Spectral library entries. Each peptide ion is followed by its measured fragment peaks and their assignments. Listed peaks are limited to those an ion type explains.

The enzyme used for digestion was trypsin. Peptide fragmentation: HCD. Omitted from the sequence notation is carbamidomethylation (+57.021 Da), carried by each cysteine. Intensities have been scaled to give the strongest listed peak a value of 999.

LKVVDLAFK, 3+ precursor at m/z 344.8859
120.081	374	F immonium
129.102	999	y1-H2O
130.086	317	y1-NH3
147.113	668	y1
183.112	59	y3(2+)
185.128	47	internal LA
191.118	156	internal AF-CO
201.123	129	internal DL-CO
219.113	47	internal AF
228.171	27	internal KV
229.117	58	internal DL
242.186	167	b2
276.171	99	y2-H2O
278.177	89	b5(2+)
294.180	574	y2
300.154	68	internal DLA
314.170	76	internal VVD
323.244	42	b3-H2O
341.253	82	b3
365.217	566	y3
412.325	18	a4
440.323	53	b4
442.266	111	internal KVVD
451.768	47	y8-NH3(2+)
460.284	50	y8(2+)
478.301	183	y4
537.338	20	b5-H2O
555.349	262	b5
593.331	116	y5
668.425	48	b6
692.394	129	y6
791.466	55	y7
Chance of being right: 99%

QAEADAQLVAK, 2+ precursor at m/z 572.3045
129.102	618	y1-H2O
130.086	185	y1-NH3
147.113	354	y1
172.108	212	a2
173.092	87	internal AE-CO
182.093	199	b2-H2O
183.076	381	b2-NH3
200.103	222	b2
200.140	81	y2-H2O
201.087	180	internal AE
218.150	496	y2
311.135	83	b3-H2O
312.118	392	b3-NH3
315.130	84	internal DAQ
317.219	213	y3
329.146	90	b3
383.155	76	b4-NH3
428.216	84	internal DAQL
430.302	197	y4
497.199	182	b5-H2O
498.180	136	b5-NH3
558.362	121	y5
563.299	999	precursor-H2O(2+)
629.398	429	y6
696.294	310	b7-H2O
744.425	521	y7
809.379	301	b8-H2O
815.461	474	y8
908.452	155	b9-H2O
944.508	388	y9
1015.540	111	y10
Chance of being right: 99%

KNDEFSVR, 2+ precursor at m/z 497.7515
158.092	86	y1-NH3
175.118	201	y1
226.119	69	b2-NH3
243.144	30	b2
358.168	24	b3
361.217	98	y3
488.745	31	precursor-H2O(2+)
489.236	322	precursor-NH3(2+)
508.286	184	y4
637.331	286	y5
752.354	404	y6
849.365	132	y7-NH3
866.399	999	y7
Chance of being right: 99%

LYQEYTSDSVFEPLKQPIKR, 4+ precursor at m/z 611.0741
120.081	399	F immonium
136.076	999	Y immonium
159.112	65	internal SV-CO
175.119	200	y1
187.107	31	internal SV
219.149	32	internal VF-CO
247.143	33	internal VF
249.123	80	internal FE-CO
249.159	454	a2
258.107	98	internal QE
265.119	98	internal YT
277.117	98	internal FE
277.154	151	b2
292.129	74	internal YQ
385.257	54	y6(2+)
405.211	90	b3
421.169	108	internal YQE
490.324	582	y8(2+)
513.351	193	y4
534.254	101	b4
545.841	127	y9-H2O(2+)
554.843	81	y9(2+)
628.380	507	y10(2+)
641.410	121	y5
677.916	152	y11(2+)
697.319	56	b5
721.432	305	y12(2+)
769.510	116	y6
778.941	236	y13(2+)
822.458	382	y14(2+)
872.983	233	y15(2+)
954.515	112	y16(2+)
956.442	131	b16-NH3(2+)
979.640	338	y8
1108.668	54	y9
1255.745	33	y10
Chance of being right: 99%

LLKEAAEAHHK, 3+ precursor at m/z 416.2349
129.102	999	y1-H2O
130.087	128	y1-NH3
147.113	112	y1
173.093	26	internal EA-CO
199.181	569	a2
201.087	46	internal EA
227.175	102	b2
242.187	113	internal LK
246.637	96	y4(2+)
266.163	132	y2-H2O
275.124	108	internal HH
284.172	232	y2
340.846	34	y9(3+)
346.161	29	internal AHH
346.674	21	y6(2+)
378.542	93	y10(3+)
400.218	43	internal KEAA
403.222	28	y3-H2O
410.233	33	precursor-H2O(3+)
421.230	117	y3
437.710	189	y8-H2O(2+)
446.718	145	y8(2+)
474.258	31	y4-H2O
492.270	158	y4
501.760	160	y9-H2O(2+)
510.766	479	y9(2+)
555.350	28	b5
558.301	106	y10-H2O(2+)
567.310	174	y10(2+)
603.298	33	y5-H2O
621.309	127	y5
626.387	45	b6
674.335	32	y6-H2O
692.351	135	y6
745.383	29	y7-H2O
763.388	235	y7
874.414	174	y8-H2O
892.429	355	y8
Chance of being right: 99%